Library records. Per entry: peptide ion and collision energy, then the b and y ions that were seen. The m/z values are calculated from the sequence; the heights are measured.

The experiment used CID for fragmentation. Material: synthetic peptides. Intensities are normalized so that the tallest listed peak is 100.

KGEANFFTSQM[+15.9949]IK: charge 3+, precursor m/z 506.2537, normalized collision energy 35
<pre>
(147.113,2.0) [y1]
(260.197,3.0) [y2]
(311.665,4.0) [y5^2]
(315.166,2.0) [b3]
(324.161,4.0) [b6^2]
(362.189,21.0) [y6^2]
(386.203,2.0) [b4]
(397.695,25.0) [b7^2]
(407.232,6.0) [y3]
(435.723,21.0) [y7^2]
(448.219,32.0) [b8^2]
(491.735,11.0) [b9^2]
(500.246,100.0) [b5]
(535.291,13.0) [y4]
(555.764,3.0) [b10^2]
(601.797,3.0) [y10^2]
(622.323,24.0) [y5]
(629.282,6.0) [b11^2]
(647.315,23.0) [b6]
(666.319,11.0) [y11^2]
(685.824,18.0) [b12^2]
(694.829,2.0) [y12^2]
(723.371,26.0) [y6]
(794.383,12.0) [b7]
(870.439,3.0) [y7]
(895.431,2.0) [b8]
</pre>

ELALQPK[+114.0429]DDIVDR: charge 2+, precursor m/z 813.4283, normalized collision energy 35
<pre>
(243.134,4.0) [b2]
(290.146,2.0) [y2]
(314.171,9.0) [b3]
(389.214,5.0) [y3]
(427.255,4.0) [b4]
(447.756,1.0) [b7^2]
(487.749,1.0) [y7^2]
(502.298,7.0) [y4]
(505.269,1.0) [b8^2]
(536.275,27.0) [y8^2]
(555.314,10.0) [b5]
(562.783,3.0) [b9^2]
(600.304,7.0) [y9^2]
(617.325,10.0) [y5]
(619.325,2.0) [b10^2]
(652.366,3.0) [b6]
(656.846,15.0) [y10^2]
(692.365,14.0) [y11^2]
(726.372,4.0) [b12^2]
(732.352,8.0) [y6]
(748.907,7.0) [y12^2]
(894.504,1.0) [b7]
(974.490,5.0) [y7]
(1009.531,4.0) [b8]
(1071.543,100.0) [y8]
(1124.558,4.0) [b9]
(1199.601,10.0) [y9]
(1237.642,2.0) [b10]
(1312.686,2.0) [y10]
(1336.711,2.0) [b11]
(1383.723,1.0) [y11]
(1451.738,4.0) [b12]
(1496.807,1.0) [y12]
</pre>

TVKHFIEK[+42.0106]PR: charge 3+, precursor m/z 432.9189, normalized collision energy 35
<pre>
(136.589,2.0) [y2^2]
(175.119,6.0) [y1]
(201.123,18.0) [b2]
(233.642,2.0) [b4^2]
(272.172,21.0) [y2]
(286.164,3.0) [y4^2]
(307.176,9.0) [b5^2]
(329.218,2.0) [b3]
(342.706,7.0) [y5^2]
(363.719,34.0) [b6^2]
(416.240,19.0) [y6^2]
(442.277,19.0) [y3]
(466.277,16.0) [b4]
(484.769,36.0) [y7^2]
(513.293,12.0) [b8^2]
(548.817,87.0) [y8^2]
(561.819,3.0) [b9^2]
(571.320,100.0) [y4]
(598.351,13.0) [y9^2]
(613.346,21.0) [b5]
(684.404,19.0) [y5]
(726.430,3.0) [b6]
(831.472,8.0) [y6]
(968.531,1.0) [y7]
</pre>

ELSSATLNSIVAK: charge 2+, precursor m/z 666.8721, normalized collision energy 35
<pre>
(218.150,11.0) [y2]
(243.134,7.0) [b2]
(317.218,17.0) [y3]
(330.166,3.0) [b3]
(417.198,2.0) [b4]
(430.302,12.0) [y4]
(488.235,12.0) [b5]
(502.293,3.0) [y10^2]
(517.334,18.0) [y5]
(545.809,11.0) [y11^2]
(589.283,7.0) [b6]
(602.351,2.0) [y12^2]
(631.377,56.0) [y6]
(702.367,5.0) [b7]
(744.461,47.0) [y7]
(816.410,2.0) [b8]
(845.509,100.0) [y8]
(903.442,4.0) [b9]
(916.546,24.0) [y9]
(1003.578,20.0) [y10]
(1016.526,6.0) [b10]
(1090.610,42.0) [y11]
(1115.594,8.0) [b11]
(1186.631,4.0) [b12]
</pre>

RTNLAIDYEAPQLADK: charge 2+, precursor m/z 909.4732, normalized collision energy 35
<pre>
(262.140,1.0) [y2]
(333.177,5.0) [y3]
(372.199,1.0) [b3]
(436.230,2.0) [y8^2]
(446.261,10.0) [y4]
(474.251,1.0) [b8^2]
(485.283,3.0) [b4]
(538.772,3.0) [b9^2]
(556.320,6.0) [b5]
(574.320,3.0) [y5]
(575.275,1.0) [y10^2]
(622.817,2.0) [b11^2]
(631.817,1.0) [y11^2]
(669.404,20.0) [b6]
(671.372,45.0) [y6]
(686.846,9.0) [b12^2]
(723.877,1.0) [y13^2]
(742.409,27.0) [y7]
(743.388,12.0) [b13^2]
(778.907,7.0) [b14^2]
(780.899,2.0) [y14^2]
(784.431,95.0) [b7]
(831.423,1.0) [y15^2]
(836.420,8.0) [b15^2]
(871.452,11.0) [y8]
(947.495,10.0) [b8]
(1034.515,63.0) [y9]
(1076.537,50.0) [b9]
(1147.574,100.0) [b10]
(1149.542,16.0) [y10]
(1244.627,3.0) [b11]
(1262.626,5.0) [y11]
(1333.663,3.0) [y12]
(1372.686,19.0) [b12]
(1485.770,19.0) [b13]
(1556.807,16.0) [b14]
(1661.838,3.0) [y15]
(1671.834,21.0) [b15]
</pre>

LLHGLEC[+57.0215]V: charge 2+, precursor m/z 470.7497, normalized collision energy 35
<pre>
(227.175,2.0) [b2]
(267.674,3.0) [b5^2]
(278.117,31.0) [y2]
(332.195,4.0) [b6^2]
(357.666,3.0) [y6^2]
(364.234,6.0) [b3]
(407.159,8.0) [y3]
(412.210,100.0) [b7^2]
(421.256,7.0) [b4]
(534.340,14.0) [b5]
(577.265,3.0) [y5]
(663.382,47.0) [b6]
(714.324,3.0) [y6]
(823.413,35.0) [b7]
</pre>

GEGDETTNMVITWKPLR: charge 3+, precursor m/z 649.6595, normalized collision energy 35
<pre>
(187.071,2.0) [b2]
(244.093,2.0) [b3]
(359.120,1.0) [b4]
(385.256,2.0) [y3]
(400.742,3.0) [y6^2]
(457.285,4.0) [y7^2]
(488.162,5.0) [b5]
(506.819,3.0) [y8^2]
(513.351,1.0) [y4]
(572.339,5.0) [y9^2]
(589.210,1.0) [b6]
(629.360,8.0) [y10^2]
(699.430,1.0) [y5]
(794.929,23.0) [y13^2]
(800.478,2.0) [y6]
(852.443,14.0) [y14^2]
(880.954,100.0) [y15^2]
</pre>

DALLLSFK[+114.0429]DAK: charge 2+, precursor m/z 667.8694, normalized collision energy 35
<pre>
(218.150,5.0) [y2]
(300.155,42.0) [b3]
(333.177,10.0) [y3]
(413.239,38.0) [b4]
(461.753,2.0) [y7^2]
(518.295,11.0) [y8^2]
(526.324,22.0) [b5]
(575.315,32.0) [y4]
(610.356,17.0) [y10^2]
(613.356,10.0) [b6]
(722.383,29.0) [y5]
(760.424,2.0) [b7]
(809.415,100.0) [y6]
(922.499,84.0) [y7]
(1002.562,8.0) [b8]
(1035.583,28.0) [y8]
(1117.589,13.0) [b9]
(1148.667,1.0) [y9]
(1188.626,6.0) [b10]
</pre>

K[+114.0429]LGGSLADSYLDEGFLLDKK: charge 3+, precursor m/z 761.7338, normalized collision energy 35
<pre>
(275.208,4.0) [y2]
(356.229,8.0) [b2]
(390.235,2.0) [y3]
(410.750,1.0) [y7^2]
(413.251,2.0) [b3]
(470.272,1.0) [b4]
(475.271,2.0) [y8^2]
(503.319,2.0) [y4]
(589.327,2.0) [y10^2]
(616.403,2.0) [y5]
(667.833,1.0) [b12^2]
(670.388,2.0) [b6]
(670.858,2.0) [y11^2]
(714.374,6.0) [y12^2]
(732.354,1.0) [b13^2]
(741.425,2.0) [b7]
(771.888,2.0) [y13^2]
(807.406,2.0) [y14^2]
(820.493,4.0) [y7]
(834.399,2.0) [b15^2]
(856.452,2.0) [b8]
(863.949,4.0) [y15^2]
(907.465,4.0) [y16^2]
(935.975,9.0) [y17^2]
(943.484,2.0) [b9]
(949.535,4.0) [y8]
(964.486,100.0) [y18^2]
(1004.997,4.0) [b18^2]
(1021.028,9.0) [y19^2]
(1064.562,5.0) [y9]
(1106.548,2.0) [b10]
(1177.646,3.0) [y10]
(1334.659,1.0) [b12]
(1427.742,1.0) [y12]
</pre>

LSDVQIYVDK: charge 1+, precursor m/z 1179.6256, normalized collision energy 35
<pre>
(361.208,4.0) [y3]
(415.219,9.0) [b4]
(524.271,92.0) [y4]
(543.277,36.0) [b5]
(637.356,45.0) [y5]
(656.361,37.0) [b6]
(765.414,22.0) [y6]
(819.425,46.0) [b7]
(864.483,100.0) [y7]
(918.493,46.0) [b8]
(979.509,25.0) [y8]
(1033.520,29.0) [b9]
(1066.542,6.0) [y9]
</pre>